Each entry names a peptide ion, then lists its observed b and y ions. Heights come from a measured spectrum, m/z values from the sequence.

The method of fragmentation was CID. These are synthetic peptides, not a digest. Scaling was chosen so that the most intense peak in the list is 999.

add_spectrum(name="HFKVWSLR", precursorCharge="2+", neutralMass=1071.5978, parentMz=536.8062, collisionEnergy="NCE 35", msms={788.478: (999, "y6"), 285.135: (492, "b2"), 512.298: (312, "b4"), 660.383: (297, "y5"), 561.314: (224, "y4"), 935.546: (175, "y7"), 468.277: (165, "y7^2+"), 375.235: (91, "y3"), 449.750: (82, "b7^2+"), 175.119: (76, "y1"), 898.493: (75, "b7"), 698.377: (53, "b5"), 413.230: (51, "b3"), 394.742: (37, "y6^2+"), 393.208: (34, "b6^2+"), 288.203: (33, "y2"), 785.409: (22, "b6"), 281.161: (21, "y4^2+")})

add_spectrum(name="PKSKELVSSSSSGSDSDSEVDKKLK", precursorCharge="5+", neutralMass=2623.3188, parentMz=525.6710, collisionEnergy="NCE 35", msms={469.904: (999, "y13^3+"), 675.841: (920, "y12^2+"), 574.812: (910, "y10^2+"), 556.936: (879, "y16^3+"), 738.862: (818, "b15^2+"), 632.289: (807, "b19^3+"), 632.325: (807, "y11^2+"), 565.806: (734, "b11^2+"), 704.352: (680, "y13^2+"), 391.742: (490, "b7^2+"), 609.322: (481, "b12^2+"), 747.868: (443, "y14^2+"), 421.886: (407, "y11^3+"), 637.833: (371, "b13^2+"), 531.295: (365, "y9^2+"), 365.745: (294, "y6^2+"), 730.482: (286, "y6"), 473.782: (276, "y8^2+"), 782.378: (220, "b16^2+"), 782.477: (220, "b7"), 681.349: (208, "b14^2+"), 498.914: (157, "y14^3+"), 377.540: (132, "b11^3+"), 425.558: (132, "b13^3+"), 435.258: (127, "b8^2+"), 383.543: (121, "y10^3+"), 406.551: (118, "b12^3+"), 478.774: (100, "b9^2+"), 631.414: (64, "y5"), 869.509: (49, "b8"), 791.384: (48, "y15^2+"), 226.155: (46, "b2"), 348.529: (39, "b10^3+"), 258.697: (37, "y4^2+"), 560.264: (35, "b17^3+"), 683.409: (33, "b6"), 441.282: (33, "b4"), 585.946: (31, "y17^3+"), 703.654: (25, "b21^3+"), 313.187: (23, "b3"), 570.325: (19, "b5"), 244.166: (16, "y6^3+"), 647.980: (15, "y19^3+"), 685.674: (15, "y20^3+"), 285.666: (15, "b5^2+"), 316.190: (13, "y8^3+"), 316.211: (13, "y5^2+"), 260.197: (13, "y2"), 946.557: (13, "y8"), 665.311: (12, "b20^3+"), 521.921: (12, "b16^3+"), 522.290: (12, "b10^2+"), 221.145: (10, "b4^2+"), 211.143: (10, "y5^3+"), 290.508: (9, "b8^3+"), 956.541: (8, "b9"), 319.519: (7, "b9^3+"), 430.266: (7, "y7^2+"), 800.398: (7, "y23^3+"), 157.097: (6, "b3^2+"), 921.932: (6, "y18^2+"), 839.892: (5, "b17^2+"), 771.387: (5, "y22^3+"), 789.050: (5, "b23^3+"), 843.096: (4, "y24^3+"), 746.352: (4, "b22^3+"), 728.689: (2, "y21^3+"), 878.416: (2, "y17^2+"), 1043.573: (2, "b10"), 1148.616: (1, "y10"), 883.408: (1, "b18^2+"), 287.180: (1, "y7^3+"), 859.525: (1, "y7"), 228.474: (1, "b6^3+"), 1263.643: (1, "y11")})

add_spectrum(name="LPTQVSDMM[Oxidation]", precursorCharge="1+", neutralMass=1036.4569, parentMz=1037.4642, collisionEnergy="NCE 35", msms={741.378: (999, "b7"), 872.418: (730, "b8"), 539.319: (615, "b5"), 440.250: (171, "b4"), 924.380: (170, "y8"), 626.351: (162, "b6"), 598.221: (133, "y5"), 827.327: (117, "y7"), 726.280: (107, "y6"), 499.153: (75, "y4"), 412.121: (62, "y3"), 297.094: (23, "y2"), 312.192: (10, "b3")})

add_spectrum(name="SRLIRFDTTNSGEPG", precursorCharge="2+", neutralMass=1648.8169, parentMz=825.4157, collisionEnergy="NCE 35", msms={739.373: (999, "b13^2+"), 888.505: (337, "b7"), 444.756: (225, "b7^2+"), 674.852: (156, "b12^2+"), 762.326: (72, "y8"), 602.825: (67, "b10^2+"), 646.341: (55, "b11^2+"), 626.410: (45, "b5"), 1406.691: (41, "y13"), 773.478: (41, "b6"), 661.279: (36, "y7"), 787.900: (33, "b14^2+"), 1293.607: (19, "y12"), 545.804: (18, "b9^2+"), 357.224: (16, "b3"), 470.309: (16, "b4"), 647.307: (16, "y12^2+"), 1348.697: (14, "b12"), 560.231: (12, "y6"), 1180.523: (10, "y11"), 1477.739: (10, "b13"), 302.135: (8, "y3"), 359.156: (6, "y4"), 446.188: (6, "y5"), 244.140: (6, "b2"), 495.280: (5, "b8^2+"), 989.553: (4, "b8"), 1204.643: (3, "b10"), 1024.422: (2, "y10"), 1090.600: (1, "b9"), 1291.675: (1, "b11")})

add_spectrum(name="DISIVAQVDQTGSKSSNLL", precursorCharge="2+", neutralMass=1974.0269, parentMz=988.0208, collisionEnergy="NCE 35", msms={922.473: (999, "b18^2+"), 865.931: (108, "b17^2+"), 805.441: (68, "y8"), 1149.575: (66, "y11"), 930.507: (65, "y18^2+"), 826.467: (51, "b8"), 1170.600: (48, "b11"), 1442.749: (44, "b14"), 873.965: (40, "y17^2+"), 1447.739: (39, "y14"), 906.489: (38, "y9"), 1529.781: (35, "b15"), 528.303: (33, "b5"), 1376.702: (31, "y13"), 1248.643: (30, "y12"), 1616.813: (29, "b16"), 765.394: (29, "b15^2+"), 1069.552: (25, "b10"), 661.388: (25, "y6"), 727.398: (25, "b7"), 599.340: (24, "b6"), 830.449: (22, "y16^2+"), 941.494: (20, "b9"), 748.420: (20, "y7"), 1034.548: (19, "y10"), 721.878: (17, "b14^2+"), 1227.622: (14, "b12"), 1314.654: (14, "b13"), 533.293: (12, "y5"), 724.373: (11, "y14^2+"), 429.234: (10, "b4"), 1546.807: (10, "y15"), 446.261: (8, "y4"), 773.907: (8, "y15^2+"), 1746.923: (6, "y17"), 688.854: (5, "y13^2+"), 1730.856: (5, "b17"), 359.229: (4, "y3"), 624.825: (4, "y12^2+"), 575.291: (3, "y11^2+"), 316.150: (3, "b3"), 1659.891: (1, "y16")})

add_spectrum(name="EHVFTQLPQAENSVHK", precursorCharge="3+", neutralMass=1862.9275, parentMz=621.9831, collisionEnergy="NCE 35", msms={505.257: (999, "y9^2+"), 749.886: (601, "y13^2+"), 799.420: (587, "y14^2+"), 1009.506: (307, "y9"), 676.352: (246, "y12^2+"), 855.436: (239, "b7"), 561.799: (152, "y10^2+"), 784.395: (133, "y7"), 742.352: (118, "b6"), 859.418: (108, "b15^2+"), 713.358: (94, "y6"), 584.315: (83, "y5"), 366.177: (82, "b3"), 576.296: (70, "b10^2+"), 912.453: (65, "y8"), 267.109: (54, "b2"), 392.701: (39, "y7^2+"), 284.172: (39, "y2"), 614.293: (37, "b5"), 513.246: (36, "b4"), 470.272: (36, "y4"), 790.889: (35, "b14^2+"), 540.777: (32, "b9^2+"), 625.828: (28, "y11^2+"), 476.748: (28, "b8^2+"), 383.240: (25, "y3"), 428.222: (24, "b7^2+"), 1122.590: (22, "y10"), 741.355: (21, "b13^2+"), 357.182: (13, "y6^2+"), 292.661: (13, "y5^2+"), 371.680: (11, "b6^2+"), 1080.547: (10, "b9"), 640.817: (9, "b11^2+"), 952.489: (8, "b8"), 257.126: (4, "b4^2+"), 192.124: (3, "y3^2+"), 1580.770: (1, "b14"), 183.592: (1, "b3^2+"), 1151.584: (1, "b10")})